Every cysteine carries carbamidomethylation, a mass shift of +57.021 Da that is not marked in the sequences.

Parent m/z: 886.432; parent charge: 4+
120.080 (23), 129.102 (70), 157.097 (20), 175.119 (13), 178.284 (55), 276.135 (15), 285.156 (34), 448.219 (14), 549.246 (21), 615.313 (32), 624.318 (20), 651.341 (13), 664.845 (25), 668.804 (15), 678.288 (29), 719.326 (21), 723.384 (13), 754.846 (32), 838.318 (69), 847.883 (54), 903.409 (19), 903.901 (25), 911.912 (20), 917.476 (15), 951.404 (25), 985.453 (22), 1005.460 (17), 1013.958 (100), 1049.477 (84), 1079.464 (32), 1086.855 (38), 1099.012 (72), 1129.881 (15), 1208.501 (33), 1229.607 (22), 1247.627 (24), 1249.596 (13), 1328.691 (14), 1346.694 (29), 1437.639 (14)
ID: GVQYLNEIKDSVVAGFQWATKEGALCEENMR
Match confidence: 0.99
Also possible: none
Chemical formula: C154H240N42O50S2
Backbone bonds with an ion: 21 of 30
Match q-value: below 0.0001
Protein match: Elongation factor 2 (Eef2, P58252)
Taxon: Mus musculus
Interpreted peaks: immonium F (120.080); a2 (129.102); b2 (157.097); y1 (175.119); int FQ (276.135); b3 (285.156); b4 (448.219); y4 (549.246); b11-H2O++ (615.313); b11++ (624.318); b12-H2O++ (664.845); y11++ (668.804); y5 (678.288); y12++ (719.326); b13++ (723.384); y13++ (754.846); y6 (838.318); y14++ (847.883); y15-NH3++ (903.409); y15++ (911.912); b8 (917.476); y7 (951.404); y16++ (985.453); y17++ (1013.958); y18++ (1049.477); y9 (1079.464); y28+++ (1086.855); y19++ (1099.012); y10 (1208.501); b11-H2O (1229.607); b11 (1247.627); b12-H2O (1328.691); b12 (1346.694); y12 (1437.639)

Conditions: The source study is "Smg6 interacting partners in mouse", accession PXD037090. Material from Mus musculus was analysed. The sample: material: chromatoid body from testis; genotype: control (Smg6 floxed, Ngn3-Cre negative); extract: DDX4 immunoprecipitation (chromatoid body isolation). For digestion, trypsin was used. Recorded with HCD fragmentation (instrument: LTQ Orbitrap Elite).